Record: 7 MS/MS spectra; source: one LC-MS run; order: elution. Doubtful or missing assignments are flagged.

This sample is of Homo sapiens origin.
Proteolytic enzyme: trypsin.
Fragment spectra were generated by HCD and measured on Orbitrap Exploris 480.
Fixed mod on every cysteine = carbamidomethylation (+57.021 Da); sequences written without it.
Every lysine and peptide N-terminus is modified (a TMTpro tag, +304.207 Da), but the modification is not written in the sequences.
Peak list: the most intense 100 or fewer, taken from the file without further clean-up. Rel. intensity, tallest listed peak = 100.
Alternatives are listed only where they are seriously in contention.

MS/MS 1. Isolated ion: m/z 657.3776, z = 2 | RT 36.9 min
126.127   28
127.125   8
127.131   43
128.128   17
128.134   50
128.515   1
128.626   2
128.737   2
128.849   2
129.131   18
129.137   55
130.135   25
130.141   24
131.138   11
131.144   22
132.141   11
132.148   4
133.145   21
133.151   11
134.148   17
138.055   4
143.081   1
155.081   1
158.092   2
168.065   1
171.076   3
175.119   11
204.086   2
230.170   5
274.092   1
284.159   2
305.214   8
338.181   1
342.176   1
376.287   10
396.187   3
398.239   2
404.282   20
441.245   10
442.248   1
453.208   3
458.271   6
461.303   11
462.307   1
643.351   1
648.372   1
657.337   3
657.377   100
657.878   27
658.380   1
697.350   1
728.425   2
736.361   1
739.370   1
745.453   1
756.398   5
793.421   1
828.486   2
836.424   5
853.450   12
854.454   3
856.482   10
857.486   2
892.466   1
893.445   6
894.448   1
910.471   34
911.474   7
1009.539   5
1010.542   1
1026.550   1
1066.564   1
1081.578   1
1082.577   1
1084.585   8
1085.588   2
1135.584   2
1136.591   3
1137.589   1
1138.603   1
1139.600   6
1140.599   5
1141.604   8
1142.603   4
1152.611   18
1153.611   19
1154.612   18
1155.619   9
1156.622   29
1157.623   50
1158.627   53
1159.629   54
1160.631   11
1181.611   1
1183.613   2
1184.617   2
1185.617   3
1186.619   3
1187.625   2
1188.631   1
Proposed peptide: VGPP(+15.99)GQP(+15.99)GLR
Chance of being right: 75%
Competing matches: something else (25%)
Interpreted peaks: 175.12 is y1, 458.27 is y4, 643.35 is y6, 756.40 is y7, 853.45 is y8, 910.47 is y9, 404.28 is b1, 461.30 is b2, 728.43 is b5, 856.48 is b6, 1026.55 is b8, 158.09 is y1-NH3, 441.25 is y4-NH3, 739.37 is y7-NH3, 836.42 is y8-NH3, 893.45 is y9-NH3, 376.29 is a1, 828.49 is a6, 648.37 is prec-H2O++, 657.38 is prec++, 284.16 is int(P(+15.99)GL), 396.19 is int(PP(+15.99)GQ), 305.21 is intact tag, 126.13 is tag reporter, 127.13 is tag reporter, 127.13 is tag reporter, 128.13 is tag reporter, 128.13 is tag reporter, 129.13 is tag reporter, 129.14 is tag reporter, 130.14 is tag reporter, 130.14 is tag reporter, 131.14 is tag reporter, 131.14 is tag reporter, 132.14 is tag reporter, 132.15 is tag reporter, 133.15 is tag reporter, 133.15 is tag reporter, 134.15 is tag reporter, 442.25 is y4-NH3 13C, 462.31 is b2 13C, 657.88 is prec++ 13C, 658.38 is prec++ 13C2, 854.45 is y8 13C, 857.49 is b6 13C, 894.45 is y9-NH3 13C, 911.47 is y9 13C

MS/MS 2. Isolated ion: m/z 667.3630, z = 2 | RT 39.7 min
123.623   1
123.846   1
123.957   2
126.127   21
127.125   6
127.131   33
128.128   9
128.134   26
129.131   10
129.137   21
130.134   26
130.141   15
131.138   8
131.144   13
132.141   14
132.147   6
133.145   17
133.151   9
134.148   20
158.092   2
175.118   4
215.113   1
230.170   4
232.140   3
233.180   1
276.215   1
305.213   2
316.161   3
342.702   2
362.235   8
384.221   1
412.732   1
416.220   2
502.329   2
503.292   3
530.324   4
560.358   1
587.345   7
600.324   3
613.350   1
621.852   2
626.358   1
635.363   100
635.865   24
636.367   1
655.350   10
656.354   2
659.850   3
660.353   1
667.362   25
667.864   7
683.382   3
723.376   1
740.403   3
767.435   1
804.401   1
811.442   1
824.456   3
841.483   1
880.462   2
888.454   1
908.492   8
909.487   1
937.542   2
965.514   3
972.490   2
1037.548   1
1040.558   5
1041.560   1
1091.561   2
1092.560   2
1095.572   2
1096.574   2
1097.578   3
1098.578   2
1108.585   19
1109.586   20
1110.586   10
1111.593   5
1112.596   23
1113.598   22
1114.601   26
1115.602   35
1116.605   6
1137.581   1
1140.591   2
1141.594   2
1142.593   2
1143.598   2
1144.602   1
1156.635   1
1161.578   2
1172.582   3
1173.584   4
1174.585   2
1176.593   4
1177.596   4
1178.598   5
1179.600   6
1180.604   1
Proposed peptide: GPAGPM(+15.99)GLTGR
Chance of being right: 85%
Competing matches: something else (15%)
Backbone bonds with an ion: 7 of 10 | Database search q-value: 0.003 | Protein match: Collagen alpha-1(V) chain (COL5A1, P20908)
Interpreted peaks: 175.12 is y1, 232.14 is y2, 503.29 is y5, 804.40 is y8, 972.49 is y10, 362.24 is b1, 530.32 is b3, 587.35 is b4, 888.45 is b7, 158.09 is y1-NH3, 215.11 is y2-NH3, 316.16 is y3-NH3, 683.38 is y7-CH4SO, 740.40 is y8-CH4SO, 811.44 is y9-CH4SO, 908.49 is y10-CH4SO, 767.44 is b6-CH4SO, 824.46 is b7-CH4SO, 937.54 is b8-CH4SO, 502.33 is a3, 635.36 is prec-CH4SO++, 667.36 is prec++, 305.21 is intact tag, 126.13 is tag reporter, 127.13 is tag reporter, 127.13 is tag reporter, 128.13 is tag reporter, 128.13 is tag reporter, 129.13 is tag reporter, 129.14 is tag reporter, 130.13 is tag reporter, 130.14 is tag reporter, 131.14 is tag reporter, 131.14 is tag reporter, 132.14 is tag reporter, 132.15 is tag reporter, 133.15 is tag reporter, 133.15 is tag reporter, 134.15 is tag reporter, 635.87 is prec-CH4SO++ 13C, 636.37 is prec-CH4SO++ 13C2, 667.86 is prec++ 13C, 909.49 is y10-CH4SO 13C

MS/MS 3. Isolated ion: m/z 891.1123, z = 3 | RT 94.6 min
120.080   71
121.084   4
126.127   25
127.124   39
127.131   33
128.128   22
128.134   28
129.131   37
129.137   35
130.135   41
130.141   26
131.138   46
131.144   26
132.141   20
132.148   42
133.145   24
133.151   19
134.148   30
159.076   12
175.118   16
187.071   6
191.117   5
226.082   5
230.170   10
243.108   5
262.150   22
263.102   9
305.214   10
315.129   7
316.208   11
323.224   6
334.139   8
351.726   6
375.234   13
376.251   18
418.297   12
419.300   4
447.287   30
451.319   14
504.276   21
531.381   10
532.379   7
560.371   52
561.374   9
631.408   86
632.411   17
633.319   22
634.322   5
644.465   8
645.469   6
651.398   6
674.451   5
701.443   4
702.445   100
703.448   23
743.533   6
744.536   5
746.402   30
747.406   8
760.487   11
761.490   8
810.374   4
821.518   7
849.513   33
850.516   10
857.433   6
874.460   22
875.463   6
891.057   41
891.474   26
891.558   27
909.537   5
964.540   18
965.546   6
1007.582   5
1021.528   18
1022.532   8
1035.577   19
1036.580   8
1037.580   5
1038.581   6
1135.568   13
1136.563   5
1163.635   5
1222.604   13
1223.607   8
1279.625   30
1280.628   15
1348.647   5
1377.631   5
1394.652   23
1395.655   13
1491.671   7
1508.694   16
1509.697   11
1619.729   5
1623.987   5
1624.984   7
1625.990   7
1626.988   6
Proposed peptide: AALAAFN(+0.98)AQNN(+0.98)GSNFQLEEISR
Chance of being right: 99%
Backbone bonds with an ion: 21 of 21 | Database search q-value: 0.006 | Protein match: Alpha-2-HS-glycoprotein (AHSG, P02765)
Interpreted peaks: 175.12 is y1, 262.15 is y2, 375.23 is y3, 504.28 is y4, 633.32 is y5, 746.40 is y6, 874.46 is y7, 1021.53 is y8, 1135.57 is y9, 1222.60 is y10, 1279.63 is y11, 1394.65 is y12, 1508.69 is y13, 376.25 is b1, 447.29 is b2, 560.37 is b3, 631.41 is b4, 702.45 is b5, 849.51 is b6, 964.54 is b7, 1035.58 is b8, 1163.64 is b9, 857.43 is y7-NH3, 1377.63 is y12-NH3, 1491.67 is y13-NH3, 1619.73 is y14-NH3, 674.45 is a5, 821.52 is a6, 1007.58 is a8, 159.08 is int(N(+0.98)A-CO), 187.07 is int(N(+0.98)A), 243.11 is int(QN), 263.10 is int(FN(+0.98)), 315.13 is int(N(+0.98)AQ), 334.14 is int(AFN(+0.98)), 120.08 is immonium F, 305.21 is intact tag, 126.13 is tag reporter, 127.12 is tag reporter, 127.13 is tag reporter, 128.13 is tag reporter, 128.13 is tag reporter, 129.13 is tag reporter, 129.14 is tag reporter, 130.14 is tag reporter, 130.14 is tag reporter, 131.14 is tag reporter, 131.14 is tag reporter, 132.14 is tag reporter, 132.15 is tag reporter, 133.15 is tag reporter, 133.15 is tag reporter, 134.15 is tag reporter, 121.08 is immonium F 13C, 561.37 is b3 13C, 632.41 is b4 13C, 634.32 is y5 13C, 703.45 is b5 13C, 747.41 is y6 13C, 850.52 is b6 13C, 875.46 is y7 13C, 965.55 is b7 13C, 1022.53 is y8 13C, 1036.58 is b8 13C, 1037.58 is b8 13C2, 1038.58 is b8 13C3, 1136.56 is y9 13C, 1223.61 is y10 13C, 1280.63 is y11 13C, 1395.66 is y12 13C, 1509.70 is y13 13C

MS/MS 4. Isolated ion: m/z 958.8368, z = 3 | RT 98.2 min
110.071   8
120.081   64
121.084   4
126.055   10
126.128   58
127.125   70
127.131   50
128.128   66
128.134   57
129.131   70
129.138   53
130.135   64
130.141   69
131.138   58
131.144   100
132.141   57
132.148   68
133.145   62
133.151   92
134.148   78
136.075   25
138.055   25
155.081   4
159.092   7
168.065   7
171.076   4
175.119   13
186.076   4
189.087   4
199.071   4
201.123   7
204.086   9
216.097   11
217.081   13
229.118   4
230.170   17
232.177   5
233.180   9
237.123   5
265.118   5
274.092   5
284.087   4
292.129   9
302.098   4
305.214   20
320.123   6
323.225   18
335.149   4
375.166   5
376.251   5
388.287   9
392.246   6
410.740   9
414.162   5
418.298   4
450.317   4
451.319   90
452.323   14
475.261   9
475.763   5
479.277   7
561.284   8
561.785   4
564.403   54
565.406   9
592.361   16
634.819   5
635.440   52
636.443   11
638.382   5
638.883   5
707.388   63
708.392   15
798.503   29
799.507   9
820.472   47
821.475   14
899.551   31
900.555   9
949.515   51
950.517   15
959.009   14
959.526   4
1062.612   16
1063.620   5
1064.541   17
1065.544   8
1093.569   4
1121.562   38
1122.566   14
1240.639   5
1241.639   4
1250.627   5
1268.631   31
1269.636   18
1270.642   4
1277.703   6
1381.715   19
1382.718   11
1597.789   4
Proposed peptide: SSIDIEN(+0.98)GFISESQYTYALK
Chance of being right: 99%
Backbone bonds with an ion: 17 of 19 | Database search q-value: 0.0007 | Protein match: Complement factor H (CFH, P08603)
Interpreted peaks: 451.32 is y1, 564.40 is y2, 635.44 is y3, 798.50 is y4, 899.55 is y5, 1062.61 is y6, 1277.70 is y8, 392.25 is b1, 479.28 is b2, 592.36 is b3, 707.39 is b4, 820.47 is b5, 949.52 is b6, 1064.54 is b7, 1121.56 is b8, 1268.63 is b9, 1381.72 is b10, 1597.79 is b12, 1250.63 is b9-H2O, 1093.57 is a8, 1240.64 is a9, 189.09 is int(SE-CO), 199.07 is int(SE-H2O), 201.12 is int(SI), 216.10 is int(SQ), 217.08 is int(SE), 229.12 is int(ID), 237.12 is int(YT-CO), 265.12 is int(YT), 284.09 is int(EN(+0.98)G-H2O), 292.13 is int(QY), 302.10 is int(EN(+0.98)G), 320.12 is int(N(+0.98)GF), 120.08 is immonium F, 136.08 is immonium Y, 305.21 is intact tag, 126.13 is tag reporter, 127.13 is tag reporter, 127.13 is tag reporter, 128.13 is tag reporter, 128.13 is tag reporter, 129.13 is tag reporter, 129.14 is tag reporter, 130.14 is tag reporter, 130.14 is tag reporter, 131.14 is tag reporter, 131.14 is tag reporter, 132.14 is tag reporter, 132.15 is tag reporter, 133.15 is tag reporter, 133.15 is tag reporter, 134.15 is tag reporter, 121.08 is immonium F 13C, 452.32 is y1 13C, 565.41 is y2 13C, 636.44 is y3 13C, 708.39 is b4 13C, 799.51 is y4 13C, 821.48 is b5 13C, 900.56 is y5 13C, 950.52 is b6 13C, 1063.62 is y6 13C, 1065.54 is b7 13C, 1122.57 is b8 13C, 1241.64 is a9 13C, 1269.64 is b9 13C, 1270.64 is b9 13C2, 1382.72 is b10 13C

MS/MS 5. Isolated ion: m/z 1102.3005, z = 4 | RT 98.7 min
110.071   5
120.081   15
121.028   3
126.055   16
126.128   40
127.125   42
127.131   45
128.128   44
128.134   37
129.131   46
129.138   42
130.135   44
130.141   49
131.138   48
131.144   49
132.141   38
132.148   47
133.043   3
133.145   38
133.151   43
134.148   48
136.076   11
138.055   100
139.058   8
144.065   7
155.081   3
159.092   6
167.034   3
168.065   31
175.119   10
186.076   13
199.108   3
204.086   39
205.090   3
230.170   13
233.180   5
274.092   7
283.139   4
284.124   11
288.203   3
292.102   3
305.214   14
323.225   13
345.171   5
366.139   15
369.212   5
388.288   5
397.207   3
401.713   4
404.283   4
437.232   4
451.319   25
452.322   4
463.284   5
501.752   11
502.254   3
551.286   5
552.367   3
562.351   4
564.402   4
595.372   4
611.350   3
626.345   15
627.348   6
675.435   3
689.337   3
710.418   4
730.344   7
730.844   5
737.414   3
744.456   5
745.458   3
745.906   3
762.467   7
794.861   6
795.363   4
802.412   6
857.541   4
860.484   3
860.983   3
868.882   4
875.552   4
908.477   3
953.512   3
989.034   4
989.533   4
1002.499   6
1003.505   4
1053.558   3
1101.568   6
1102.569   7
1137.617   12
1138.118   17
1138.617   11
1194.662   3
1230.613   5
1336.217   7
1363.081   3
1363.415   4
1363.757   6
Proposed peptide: SHCIAEVENDEM(+15.99)PADLPSLAADFVESKDVCK isolated at M+1
Chance of being right: 95%
Backbone bonds with an ion: 16 of 30 | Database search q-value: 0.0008 | Protein match: Albumin (ALB, P02768)
Interpreted peaks: 451.32 is y1, 611.35 is y2, 710.42 is y3, 737.41 is y7++, 860.48 is y9++, 953.51 is y11++, 989.03 is y12++, 1137.62 is y15++, 689.34 is b3, 345.17 is b3++, 802.41 is b4, 401.71 is b4++, 437.23 is b5++, 1002.50 is b6, 501.75 is b6++, 551.29 is b7++, 1230.61 is b8, 730.34 is b10++, 794.86 is b11++, 284.12 is int(PAD), 369.21 is int(PSLA), 397.21 is int(PADL), 110.07 is immonium H, 120.08 is immonium F, 133.04 is immonium C(cam), 305.21 is intact tag, 126.13 is tag reporter, 127.13 is tag reporter, 127.13 is tag reporter, 128.13 is tag reporter, 128.13 is tag reporter, 129.13 is tag reporter, 129.14 is tag reporter, 130.14 is tag reporter, 130.14 is tag reporter, 131.14 is tag reporter, 131.14 is tag reporter, 132.14 is tag reporter, 132.15 is tag reporter, 133.15 is tag reporter, 133.15 is tag reporter, 134.15 is tag reporter, 452.32 is y1 13C, 502.25 is b6++ 13C, 730.84 is b10++ 13C, 795.36 is b11++ 13C, 860.98 is y9++ 13C, 989.53 is y12++ 13C, 1003.51 is b6 13C, 1138.12 is y15++ 13C, 1138.62 is y15++ 13C2

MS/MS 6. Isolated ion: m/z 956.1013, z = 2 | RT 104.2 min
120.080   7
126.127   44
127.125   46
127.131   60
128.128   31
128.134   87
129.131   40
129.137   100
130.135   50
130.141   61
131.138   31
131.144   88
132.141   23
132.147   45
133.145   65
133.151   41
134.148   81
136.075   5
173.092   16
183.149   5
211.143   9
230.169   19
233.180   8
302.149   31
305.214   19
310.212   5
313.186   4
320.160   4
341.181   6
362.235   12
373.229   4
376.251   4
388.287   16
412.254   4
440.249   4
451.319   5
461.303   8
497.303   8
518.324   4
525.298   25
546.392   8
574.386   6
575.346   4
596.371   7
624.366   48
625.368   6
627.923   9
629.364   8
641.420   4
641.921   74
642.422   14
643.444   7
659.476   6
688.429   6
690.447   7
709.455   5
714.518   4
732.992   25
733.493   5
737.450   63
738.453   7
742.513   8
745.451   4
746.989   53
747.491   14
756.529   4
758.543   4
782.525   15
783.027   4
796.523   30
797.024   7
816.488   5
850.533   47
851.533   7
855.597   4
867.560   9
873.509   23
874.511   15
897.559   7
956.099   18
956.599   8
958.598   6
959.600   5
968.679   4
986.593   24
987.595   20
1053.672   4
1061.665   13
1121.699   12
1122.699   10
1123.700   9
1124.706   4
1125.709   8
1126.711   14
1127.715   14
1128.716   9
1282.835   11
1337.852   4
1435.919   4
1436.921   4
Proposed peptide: GYVIIKPLVW(+15.99)V
Chance of being right: 90%
Backbone bonds with an ion: 10 of 10 | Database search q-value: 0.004 | Protein match: Serum amyloid P-component (APCS, P02743)
Interpreted peaks: 320.16 is y2, 629.36 is y5, 1061.67 is y6, 362.24 is b1, 525.30 is b2, 624.37 is b3, 737.45 is b4, 850.53 is b5, 1282.84 is b6, 641.92 is b6++, 690.45 is b7++, 746.99 is b8++, 796.52 is b9++, 897.56 is b10++, 302.15 is y2-H2O, 497.30 is a2, 596.37 is a3, 709.46 is a4, 956.10 is prec++, 183.15 is int(PL-CO), 211.14 is int(PL), 310.21 is int(PLV), 546.39 is int(IK), 643.44 is int(IKP), 659.48 is int(IIK), 742.51 is int(KPLV), 756.53 is int(IIKP), 758.54 is int(VIIK), 136.08 is immonium Y, 305.21 is intact tag, 126.13 is tag reporter, 127.13 is tag reporter, 127.13 is tag reporter, 128.13 is tag reporter, 128.13 is tag reporter, 129.13 is tag reporter, 129.14 is tag reporter, 130.14 is tag reporter, 130.14 is tag reporter, 131.14 is tag reporter, 131.14 is tag reporter, 132.14 is tag reporter, 132.15 is tag reporter, 133.15 is tag reporter, 133.15 is tag reporter, 134.15 is tag reporter, 625.37 is b3 13C, 642.42 is b6++ 13C, 738.45 is b4 13C, 747.49 is b8++ 13C, 797.02 is b9++ 13C, 851.53 is b5 13C, 956.60 is prec++ 13C

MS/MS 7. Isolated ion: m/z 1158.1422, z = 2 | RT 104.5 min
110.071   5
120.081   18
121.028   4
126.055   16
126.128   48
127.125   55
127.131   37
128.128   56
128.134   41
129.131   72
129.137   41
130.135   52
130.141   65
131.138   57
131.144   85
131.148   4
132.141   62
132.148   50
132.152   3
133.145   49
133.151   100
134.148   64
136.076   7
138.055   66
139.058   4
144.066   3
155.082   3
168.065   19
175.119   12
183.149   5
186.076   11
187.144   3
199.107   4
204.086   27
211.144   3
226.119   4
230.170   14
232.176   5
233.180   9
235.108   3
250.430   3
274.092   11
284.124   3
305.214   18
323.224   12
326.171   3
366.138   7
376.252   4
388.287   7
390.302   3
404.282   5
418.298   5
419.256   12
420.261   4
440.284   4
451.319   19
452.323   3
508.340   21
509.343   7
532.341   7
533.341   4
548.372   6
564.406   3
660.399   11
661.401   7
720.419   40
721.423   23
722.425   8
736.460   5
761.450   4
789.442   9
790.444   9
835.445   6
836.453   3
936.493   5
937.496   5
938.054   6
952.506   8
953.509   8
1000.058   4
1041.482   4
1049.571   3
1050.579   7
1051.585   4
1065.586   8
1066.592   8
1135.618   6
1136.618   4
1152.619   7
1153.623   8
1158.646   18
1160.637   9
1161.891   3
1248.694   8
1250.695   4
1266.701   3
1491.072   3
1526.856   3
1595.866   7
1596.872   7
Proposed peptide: NIQEYLSILTDPDGK isolated at M+1
Chance of being right: 99%
Backbone bonds with an ion: 13 of 14 | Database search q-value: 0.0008 | Protein match: Apolipoprotein B-100 (APOB, P04114)
Interpreted peaks: 451.32 is y1, 508.34 is y2, 720.42 is y4, 835.45 is y5, 936.49 is y6, 1049.57 is y7, 419.26 is b1, 532.34 is b2, 660.40 is b3, 789.44 is b4, 952.51 is b5, 1065.59 is b6, 1152.62 is b7, 761.45 is a4, 136.08 is immonium Y, 305.21 is intact tag, 126.13 is tag reporter, 127.13 is tag reporter, 127.13 is tag reporter, 128.13 is tag reporter, 128.13 is tag reporter, 129.13 is tag reporter, 129.14 is tag reporter, 130.14 is tag reporter, 130.14 is tag reporter, 131.14 is tag reporter, 131.14 is tag reporter, 131.15 is tag reporter, 132.14 is tag reporter, 132.15 is tag reporter, 132.15 is tag reporter, 133.15 is tag reporter, 133.15 is tag reporter, 134.15 is tag reporter, 420.26 is b1 13C, 452.32 is y1 13C, 509.34 is y2 13C, 533.34 is b2 13C, 661.40 is b3 13C, 721.42 is y4 13C, 722.43 is y4 13C2, 790.44 is b4 13C, 836.45 is y5 13C, 937.50 is y6 13C, 953.51 is b5 13C, 1050.58 is y7 13C, 1051.59 is y7 13C2, 1066.59 is b6 13C, 1153.62 is b7 13C